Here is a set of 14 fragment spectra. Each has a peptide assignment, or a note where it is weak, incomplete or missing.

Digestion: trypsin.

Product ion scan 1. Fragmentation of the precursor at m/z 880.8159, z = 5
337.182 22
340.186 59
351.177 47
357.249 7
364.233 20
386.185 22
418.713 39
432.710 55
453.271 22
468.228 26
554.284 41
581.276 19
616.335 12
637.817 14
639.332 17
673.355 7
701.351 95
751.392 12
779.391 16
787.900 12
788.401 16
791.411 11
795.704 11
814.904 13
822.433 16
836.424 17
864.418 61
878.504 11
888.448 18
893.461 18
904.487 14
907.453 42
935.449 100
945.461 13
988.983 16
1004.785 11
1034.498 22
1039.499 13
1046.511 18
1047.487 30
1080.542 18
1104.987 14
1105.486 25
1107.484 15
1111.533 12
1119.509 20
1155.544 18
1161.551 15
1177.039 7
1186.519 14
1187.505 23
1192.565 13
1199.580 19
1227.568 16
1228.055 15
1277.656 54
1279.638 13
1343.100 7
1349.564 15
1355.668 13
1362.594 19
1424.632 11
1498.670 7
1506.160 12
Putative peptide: none found
Precursor neutral mass: 4399.043 Da

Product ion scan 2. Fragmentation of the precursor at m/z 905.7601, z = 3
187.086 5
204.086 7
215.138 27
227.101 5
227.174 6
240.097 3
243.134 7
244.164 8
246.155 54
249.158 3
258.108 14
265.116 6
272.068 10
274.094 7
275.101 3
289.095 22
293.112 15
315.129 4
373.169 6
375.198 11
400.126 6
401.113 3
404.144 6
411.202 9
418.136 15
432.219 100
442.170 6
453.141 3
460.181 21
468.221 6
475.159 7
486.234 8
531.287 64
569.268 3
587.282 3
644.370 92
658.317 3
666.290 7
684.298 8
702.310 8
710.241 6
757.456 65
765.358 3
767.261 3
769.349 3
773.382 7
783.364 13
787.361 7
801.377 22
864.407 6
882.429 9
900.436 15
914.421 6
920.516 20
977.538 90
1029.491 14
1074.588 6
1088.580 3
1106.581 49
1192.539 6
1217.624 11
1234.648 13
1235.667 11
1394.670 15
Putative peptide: EIWGTDVVEYEC[Carbamidomethyl]QEGYLLVGEAR
Confidence in the match: medium, 75%
Other contenders: something unlisted [very low, 25%]
Precursor neutral mass: 2714.258 Da
Peak identities:
246.16 → y2 +AR
375.20 → y3 +E
432.22 → y4 +G
531.29 → y5 +V
644.37 → y6 +L
757.46 → y7 +L
920.52 → y8 +Y
977.54 → y9 +G
1106.58 → y10 +E
1234.65 → y11 +Q
1394.67 → y12 +C[Carbamidomethyl]
243.13 → b2 +EI
486.23 → b4 +WG
587.28 → b5 +T
702.31 → b6 +D
801.38 → b7 +V
900.44 → b8 +V
1029.49 → b9 +E
1192.54 → b10 +Y
1088.58 → y10-H2O
1217.62 → y11-NH3
411.20 → b3-H2O
468.22 → b4-H2O
569.27 → b5-H2O
684.30 → b6-H2O
783.36 → b7-H2O
882.43 → b8-H2O
215.14 → a2
773.38 → a7
227.17 → int(LL)
240.10 → int(QE-H2O)
258.11 → int(QE)
265.12 → int(EY-CO)
275.10 → int(EY-H2O)
289.10 → int(C[Carbamidomethyl]Q)
293.11 → int(EY)
315.13 → int(QEG)
373.17 → int(GTDV)
400.13 → int(EC[Carbamidomethyl]Q-H2O)
418.14 → int(EC[Carbamidomethyl]Q)
453.14 → int(YEC[Carbamidomethyl])
460.18 → int(WGTD)
475.16 → int(C[Carbamidomethyl]QEG)

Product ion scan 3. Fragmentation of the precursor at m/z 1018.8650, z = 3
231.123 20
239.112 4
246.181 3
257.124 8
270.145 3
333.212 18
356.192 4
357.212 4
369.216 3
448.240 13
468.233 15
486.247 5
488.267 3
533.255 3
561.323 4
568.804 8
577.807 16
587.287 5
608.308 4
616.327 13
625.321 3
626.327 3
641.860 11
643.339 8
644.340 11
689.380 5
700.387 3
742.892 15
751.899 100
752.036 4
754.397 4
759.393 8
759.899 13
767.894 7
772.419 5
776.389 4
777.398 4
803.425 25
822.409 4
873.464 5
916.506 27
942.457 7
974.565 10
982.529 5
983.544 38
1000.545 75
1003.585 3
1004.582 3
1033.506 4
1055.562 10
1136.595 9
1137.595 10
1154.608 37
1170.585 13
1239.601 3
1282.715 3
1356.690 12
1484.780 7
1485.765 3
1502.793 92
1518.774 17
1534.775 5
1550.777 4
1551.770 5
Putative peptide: none found
Precursor neutral mass: 3053.573 Da

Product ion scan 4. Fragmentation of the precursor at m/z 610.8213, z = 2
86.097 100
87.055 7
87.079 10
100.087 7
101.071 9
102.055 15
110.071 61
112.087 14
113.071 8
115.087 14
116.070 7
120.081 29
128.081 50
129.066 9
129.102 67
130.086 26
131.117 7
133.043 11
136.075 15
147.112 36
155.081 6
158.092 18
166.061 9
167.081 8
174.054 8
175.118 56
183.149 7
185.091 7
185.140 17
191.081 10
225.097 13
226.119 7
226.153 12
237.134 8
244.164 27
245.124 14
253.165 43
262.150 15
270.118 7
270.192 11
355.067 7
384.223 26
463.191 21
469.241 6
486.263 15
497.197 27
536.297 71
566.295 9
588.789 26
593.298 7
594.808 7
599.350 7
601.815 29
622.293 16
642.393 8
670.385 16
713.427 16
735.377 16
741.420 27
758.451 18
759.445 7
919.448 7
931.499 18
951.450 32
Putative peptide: LRSELAAW[Dioxidation]SR
Confidence in the match: fairly high, 90%
PTMs: dioxidation on W8
Calculated monoisotopic mass: 1219.6309 Da
Matched intensity: 40%
Backbone bonds with an ion: 7 of 9
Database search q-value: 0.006
Precursor neutral mass: 1219.628 Da
Peak identities:
175.12 → y1 +R
262.15 → y2 +S
622.29 → y5 +AAW[Dioxidation]
735.38 → y6 +L
951.45 → y8 +SE
270.19 → b2 +LR
486.26 → b4 +SE
599.35 → b5 +L
670.39 → b6 +A
741.42 → b7 +A
158.09 → y1-NH3
245.12 → y2-NH3
463.19 → y3-NH3
253.17 → b2-NH3
469.24 → b4-NH3
642.39 → a6
713.43 → a7
601.82 → precursor-H2O^2
86.10 → immonium L/I
102.06 → immonium E
112.09 → immonium R-NH3

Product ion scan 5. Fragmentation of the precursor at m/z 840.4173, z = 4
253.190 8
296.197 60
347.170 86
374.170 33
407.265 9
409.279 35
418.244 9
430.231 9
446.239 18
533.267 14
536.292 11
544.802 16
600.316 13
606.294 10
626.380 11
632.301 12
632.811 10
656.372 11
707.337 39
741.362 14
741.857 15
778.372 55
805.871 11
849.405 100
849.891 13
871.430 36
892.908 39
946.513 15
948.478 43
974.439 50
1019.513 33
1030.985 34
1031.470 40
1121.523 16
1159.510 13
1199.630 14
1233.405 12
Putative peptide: not identified
Precursor neutral mass: 3357.640 Da

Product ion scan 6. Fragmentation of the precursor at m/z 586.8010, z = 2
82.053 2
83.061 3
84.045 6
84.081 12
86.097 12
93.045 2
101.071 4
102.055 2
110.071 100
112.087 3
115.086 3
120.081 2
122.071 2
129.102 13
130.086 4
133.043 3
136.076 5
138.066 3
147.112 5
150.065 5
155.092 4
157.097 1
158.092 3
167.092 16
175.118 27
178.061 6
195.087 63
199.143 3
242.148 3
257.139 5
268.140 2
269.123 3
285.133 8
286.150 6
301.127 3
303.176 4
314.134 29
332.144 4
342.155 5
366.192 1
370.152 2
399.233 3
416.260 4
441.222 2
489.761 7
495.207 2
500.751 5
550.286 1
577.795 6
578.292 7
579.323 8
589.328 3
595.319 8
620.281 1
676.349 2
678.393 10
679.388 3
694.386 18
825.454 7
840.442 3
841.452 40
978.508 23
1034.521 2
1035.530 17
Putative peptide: unknown
Precursor neutral mass: 1171.587 Da

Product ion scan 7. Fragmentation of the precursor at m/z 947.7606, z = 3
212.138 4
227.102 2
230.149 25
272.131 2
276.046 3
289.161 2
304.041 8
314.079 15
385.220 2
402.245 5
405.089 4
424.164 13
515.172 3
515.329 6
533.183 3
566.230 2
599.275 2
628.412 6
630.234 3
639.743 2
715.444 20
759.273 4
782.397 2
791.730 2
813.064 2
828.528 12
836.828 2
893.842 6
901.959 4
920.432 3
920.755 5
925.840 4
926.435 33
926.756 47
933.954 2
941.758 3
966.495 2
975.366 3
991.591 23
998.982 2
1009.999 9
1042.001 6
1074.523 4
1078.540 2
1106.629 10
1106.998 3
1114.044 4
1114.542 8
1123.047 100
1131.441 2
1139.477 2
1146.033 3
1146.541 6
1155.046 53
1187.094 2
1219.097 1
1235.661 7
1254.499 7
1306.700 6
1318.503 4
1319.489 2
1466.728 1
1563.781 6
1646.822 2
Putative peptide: C[Pyro-carbamidomethyl]C[Carbamidomethyl]TKPESERM[Oxidation]PC[Carbamidomethyl]AEDYLSLILNR
Confidence in the match: fairly high, 90%
PTMs: cyclised carbamidomethylation on C1, carbamidomethylation on C2, oxidation on M10 and carbamidomethylation on C12
Calculated monoisotopic mass: 2840.2602 Da
Matched intensity: 66%
Backbone bonds with an ion: 18 of 22
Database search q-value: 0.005
Precursor neutral mass: 2840.260 Da
Peak identities:
289.16 → y2 +NR
402.25 → y3 +L
515.33 → y4 +I
628.41 → y5 +L
715.44 → y6 +S
828.53 → y7 +L
991.59 → y8 +Y
1235.66 → y10 +ED
1306.70 → y11 +A
1466.73 → y12 +C[Carbamidomethyl]
1563.78 → y13 +P
782.40 → y13^2
933.95 → y15^2 +RM[Oxidation]
1042.00 → y17^2 +SE
1155.05 → y19^2 +PE
1219.10 → y20^2 +K
813.06 → y20^3
304.04 → b2 +C[Pyro-carbamidomethyl]C[Carbamidomethyl]
405.09 → b3 +T
533.18 → b4 +K
630.23 → b5 +P
759.27 → b6 +E
566.23 → b9^2 +SER
639.74 → b10^2 +M[Oxidation]
925.84 → b15^2
385.22 → y3-NH3
1646.82 → y14-CH4SO
901.96 → y15-CH4SO^2
1010.00 → y17-CH4SO^2
1123.05 → y19-CH4SO^2
1146.03 → y19-H2O^2
1146.54 → y19-NH3^2
1187.09 → y20-CH4SO^2
515.17 → b4-H2O
276.05 → a2
941.76 → precursor-H2O^3
212.14 → int(TK-H2O)
227.10 → int(PE)
230.15 → int(TK)
599.28 → int(PESER)

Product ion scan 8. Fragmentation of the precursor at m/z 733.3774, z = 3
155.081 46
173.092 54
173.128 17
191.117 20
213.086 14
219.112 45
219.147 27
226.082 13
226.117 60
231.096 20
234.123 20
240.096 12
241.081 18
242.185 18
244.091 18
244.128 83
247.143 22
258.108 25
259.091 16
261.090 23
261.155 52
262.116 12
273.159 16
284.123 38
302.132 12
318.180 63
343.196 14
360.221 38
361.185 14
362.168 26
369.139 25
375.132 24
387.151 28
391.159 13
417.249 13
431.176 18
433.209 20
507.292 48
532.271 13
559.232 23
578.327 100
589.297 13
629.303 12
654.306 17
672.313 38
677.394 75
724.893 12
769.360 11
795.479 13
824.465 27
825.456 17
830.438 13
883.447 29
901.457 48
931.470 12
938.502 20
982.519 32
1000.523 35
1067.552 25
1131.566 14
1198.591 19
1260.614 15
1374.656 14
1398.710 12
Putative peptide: unassigned
Precursor neutral mass: 2197.110 Da

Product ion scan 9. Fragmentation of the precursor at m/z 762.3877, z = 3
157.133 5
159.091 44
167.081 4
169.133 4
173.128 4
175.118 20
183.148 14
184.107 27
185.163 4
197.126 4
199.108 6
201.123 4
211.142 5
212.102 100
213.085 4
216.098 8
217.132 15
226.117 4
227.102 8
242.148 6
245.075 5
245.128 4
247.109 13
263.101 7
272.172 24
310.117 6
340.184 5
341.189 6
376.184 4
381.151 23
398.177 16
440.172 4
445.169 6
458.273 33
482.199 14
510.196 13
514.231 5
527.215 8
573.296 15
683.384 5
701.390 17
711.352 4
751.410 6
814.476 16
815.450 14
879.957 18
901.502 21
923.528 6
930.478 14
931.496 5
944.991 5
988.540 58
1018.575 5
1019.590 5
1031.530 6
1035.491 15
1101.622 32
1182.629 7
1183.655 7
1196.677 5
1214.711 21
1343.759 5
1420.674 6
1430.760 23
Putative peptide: [Delta:H(2)C(2)]-ANWEEGAASELLSSLKDSVPR
Confidence in the match: fairly high, 85%
Other contenders: something unlisted [very low, 15%]
PTMs: an acetaldehyde adduct on the N-terminus
Calculated monoisotopic mass: 2284.1335 Da
Matched intensity: 71%
Backbone bonds with an ion: 17 of 20
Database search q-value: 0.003
Precursor neutral mass: 2284.141 Da
Peak identities:
175.12 → y1 +R
272.17 → y2 +P
458.27 → y4 +SV
573.30 → y5 +D
701.39 → y6 +K
814.48 → y7 +L
901.50 → y8 +S
988.54 → y9 +S
1101.62 → y10 +L
1214.71 → y11 +L
1343.76 → y12 +E
1430.76 → y13 +S
751.41 → y14^2 +A
815.45 → y16^2 +GA
879.96 → y17^2 +E
212.10 → b2 +[Delta:H(2)C(2)]-AN
398.18 → b3 +W
527.22 → b4 +E
683.38 → y6-H2O
1196.68 → y11-H2O
381.15 → b3-NH3
510.20 → b4-NH3
184.11 → a2
169.13 → int(VP-CO)
173.13 → int(LS-CO)
197.13 → int(VP)
201.12 → int(LS)
445.17 → int(WEE)
159.09 → immonium W

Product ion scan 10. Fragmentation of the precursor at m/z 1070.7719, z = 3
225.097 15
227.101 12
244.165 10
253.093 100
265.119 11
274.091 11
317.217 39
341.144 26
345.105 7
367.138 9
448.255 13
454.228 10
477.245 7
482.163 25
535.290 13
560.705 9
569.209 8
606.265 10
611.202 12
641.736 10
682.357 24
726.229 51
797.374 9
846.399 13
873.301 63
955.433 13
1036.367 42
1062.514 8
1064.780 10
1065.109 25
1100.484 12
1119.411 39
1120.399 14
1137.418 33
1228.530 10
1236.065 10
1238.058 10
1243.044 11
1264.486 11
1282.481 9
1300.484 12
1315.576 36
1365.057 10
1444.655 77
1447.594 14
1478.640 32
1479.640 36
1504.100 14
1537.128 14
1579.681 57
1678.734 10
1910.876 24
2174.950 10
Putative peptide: HN[Deamidated]GGDEDFYTYGSSVTYSC[Carbamidomethyl]DRDFSMLGK via the M+1 peak
Confidence in the match: fairly high, 90%
PTMs: deamidation on N2 and carbamidomethylation on C19
Calculated monoisotopic mass: 3208.3026 Da
Matched intensity: 73%
Backbone bonds with an ion: 20 of 27
Precursor neutral mass: 3209.294 Da (M+1 peak)
Peak identities:
317.22 → y3 +LGK
448.26 → y4 +M
535.29 → y5 +S
682.36 → y6 +F
797.37 → y7 +D
477.25 → y8^2 +R
1228.53 → y10 +C[Carbamidomethyl]D
1315.58 → y11 +S
1478.64 → y12 +Y
1579.68 → y13 +T
1678.73 → y14 +V
955.43 → y17^2 +GSS
253.09 → b2 +HN[Deamidated]
367.14 → b4 +GG
482.16 → b5 +D
611.20 → b6 +E
726.23 → b7 +D
873.30 → b8 +F
1036.37 → b9 +Y
1137.42 → b10 +T
569.21 → b10^2
1300.48 → b11 +Y
1264.49 → b22^2
606.27 → y10-NH3^2
1119.41 → b10-H2O
1120.40 → b10-NH3
560.71 → b10-NH3^2
1282.48 → b11-H2O
641.74 → b11-H2O^2
225.10 → a2
1064.78 → precursor-NH3^3
265.12 → int(YT)
345.11 → int(N[Deamidated]GGD)
1065.11 → precursor-NH3^3 isotope
1479.64 → y12 isotope

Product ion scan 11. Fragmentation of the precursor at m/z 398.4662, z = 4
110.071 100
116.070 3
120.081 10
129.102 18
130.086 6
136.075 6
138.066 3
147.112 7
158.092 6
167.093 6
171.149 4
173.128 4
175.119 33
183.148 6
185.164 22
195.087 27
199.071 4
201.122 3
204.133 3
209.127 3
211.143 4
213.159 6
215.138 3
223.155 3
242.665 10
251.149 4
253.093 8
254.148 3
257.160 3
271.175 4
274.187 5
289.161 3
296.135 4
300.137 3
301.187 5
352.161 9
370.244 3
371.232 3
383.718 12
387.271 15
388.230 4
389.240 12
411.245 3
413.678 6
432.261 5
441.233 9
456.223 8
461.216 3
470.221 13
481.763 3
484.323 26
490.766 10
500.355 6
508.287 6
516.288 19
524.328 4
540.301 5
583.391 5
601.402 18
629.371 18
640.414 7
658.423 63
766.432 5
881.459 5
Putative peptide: C[Carbamidomethyl]KVHN[Deamidated]EGLPAPIVR
Confidence in the match: fairly high, 85%
Other contenders: something unlisted [very low, 15%]
PTMs: carbamidomethylation on C1 and deamidation on N5
Calculated monoisotopic mass: 1589.8348 Da
Matched intensity: 36%
Backbone bonds with an ion: 6 of 13
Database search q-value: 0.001
Precursor neutral mass: 1589.836 Da
Peak identities:
175.12 → y1 +R
274.19 → y2 +V
387.27 → y3 +I
484.32 → y4 +P
242.67 → y4^2
413.68 → b7^2
470.22 → b8^2 +L
158.09 → y1-NH3
257.16 → y2-NH3
370.24 → y3-NH3
461.22 → b8-H2O^2
352.16 → int(VHN[Deamidated])
110.07 → immonium H

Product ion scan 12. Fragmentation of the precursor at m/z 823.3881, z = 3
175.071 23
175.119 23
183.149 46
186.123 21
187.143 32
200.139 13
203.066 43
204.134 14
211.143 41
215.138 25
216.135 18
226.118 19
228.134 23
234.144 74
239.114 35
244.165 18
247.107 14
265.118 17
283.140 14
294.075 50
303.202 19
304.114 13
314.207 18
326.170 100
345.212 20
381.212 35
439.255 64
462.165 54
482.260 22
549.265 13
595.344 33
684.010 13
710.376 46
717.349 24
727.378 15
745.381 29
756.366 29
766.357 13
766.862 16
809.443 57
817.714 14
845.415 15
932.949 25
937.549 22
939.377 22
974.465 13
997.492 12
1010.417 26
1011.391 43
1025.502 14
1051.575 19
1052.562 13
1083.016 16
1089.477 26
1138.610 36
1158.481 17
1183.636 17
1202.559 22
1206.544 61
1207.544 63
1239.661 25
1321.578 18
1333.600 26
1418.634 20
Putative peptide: SDTN[Deamidated]GKYEDFATSNKVDLTFSK
Confidence in the match: fairly high, 95%
PTMs: deamidation on N4
Calculated monoisotopic mass: 2467.1391 Da
Matched intensity: 31%
Backbone bonds with an ion: 14 of 21
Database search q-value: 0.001
Precursor neutral mass: 2467.142 Da
Peak identities:
234.14 → y2 +SK
381.21 → y3 +F
482.26 → y4 +T
595.34 → y5 +L
710.38 → y6 +D
809.44 → y7 +V
1051.58 → y9 +NK
1138.61 → y10 +S
1239.66 → y11 +T
932.95 → y16^2
1025.50 → y18^2 +GK
1083.02 → y19^2 +N[Deamidated]
203.07 → b2 +SD
304.11 → b3 +T
1011.39 → b9
216.14 → y2-H2O
175.07 → a2
817.71 → precursor-NH3^3

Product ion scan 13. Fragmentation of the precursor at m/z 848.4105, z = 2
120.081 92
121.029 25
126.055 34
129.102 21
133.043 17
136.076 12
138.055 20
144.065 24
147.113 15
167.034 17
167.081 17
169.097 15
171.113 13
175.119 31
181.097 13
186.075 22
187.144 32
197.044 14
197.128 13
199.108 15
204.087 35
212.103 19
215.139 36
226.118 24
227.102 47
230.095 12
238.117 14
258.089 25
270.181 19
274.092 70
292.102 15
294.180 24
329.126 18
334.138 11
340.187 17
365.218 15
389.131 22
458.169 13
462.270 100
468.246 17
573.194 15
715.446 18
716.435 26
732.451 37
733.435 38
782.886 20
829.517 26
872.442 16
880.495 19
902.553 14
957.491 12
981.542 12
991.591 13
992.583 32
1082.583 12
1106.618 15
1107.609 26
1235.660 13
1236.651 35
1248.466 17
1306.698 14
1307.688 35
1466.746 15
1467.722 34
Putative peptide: MPC[Carbamidomethyl]AEDYLSLILN[Deamidated]R
Confidence in the match: fairly high, 90%
PTMs: carbamidomethylation on C3 and deamidation on N13
Calculated monoisotopic mass: 1694.8008 Da
Matched intensity: 21%
Backbone bonds with an ion: 9 of 13
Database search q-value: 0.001
Precursor neutral mass: 1694.806 Da
Peak identities:
175.12 → y1 +R
716.44 → y6
829.52 → y7 +L
992.58 → y8 +Y
1107.61 → y9 +D
1236.65 → y10 +E
1307.69 → y11 +A
1467.72 → y12 +C[Carbamidomethyl]
782.89 → y13^2 +P
389.13 → b3 +MPC[Carbamidomethyl]
133.04 → immonium C(cam)
136.08 → immonium Y

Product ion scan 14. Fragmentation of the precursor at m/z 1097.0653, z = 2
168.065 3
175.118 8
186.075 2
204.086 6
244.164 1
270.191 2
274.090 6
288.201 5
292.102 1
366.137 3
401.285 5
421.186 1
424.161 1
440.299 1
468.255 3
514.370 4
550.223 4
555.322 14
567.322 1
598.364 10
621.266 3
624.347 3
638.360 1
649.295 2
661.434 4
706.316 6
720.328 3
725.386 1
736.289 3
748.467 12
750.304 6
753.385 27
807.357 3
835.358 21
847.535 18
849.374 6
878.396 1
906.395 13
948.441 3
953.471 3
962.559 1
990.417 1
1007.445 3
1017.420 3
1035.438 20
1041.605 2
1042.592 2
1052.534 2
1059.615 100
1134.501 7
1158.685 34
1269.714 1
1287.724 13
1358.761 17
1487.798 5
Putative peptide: DAVLRC[Trioxidation]EAEVPDVSFLLLR
Confidence in the match: fairly high, 90%
PTMs: trioxidation on C6
Calculated monoisotopic mass: 2192.1147 Da
Matched intensity: 77%
Backbone bonds with an ion: 14 of 18
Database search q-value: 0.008
Precursor neutral mass: 2192.116 Da
Peak identities:
175.12 → y1 +R
288.20 → y2 +L
401.29 → y3 +L
514.37 → y4 +L
661.43 → y5 +F
748.47 → y6 +S
847.54 → y7 +V
962.56 → y8 +D
1059.62 → y9 +P
1158.69 → y10 +V
1287.72 → y11 +E
1358.76 → y12 +A
1487.80 → y13 +E
555.32 → b5
706.32 → b6 +C[Trioxidation]
835.36 → b7 +E
906.40 → b8 +A
1035.44 → b9 +E
1134.50 → b10 +V
953.47 → b17^2
270.19 → y2-H2O
1041.61 → y9-H2O
1042.59 → y9-NH3
1269.71 → y11-H2O
1017.42 → b9-H2O
878.40 → a8
1007.45 → a9
421.19 → int(LRC[Trioxidation])
440.30 → int(AVLR)
550.22 → int(LRC[Trioxidation]E)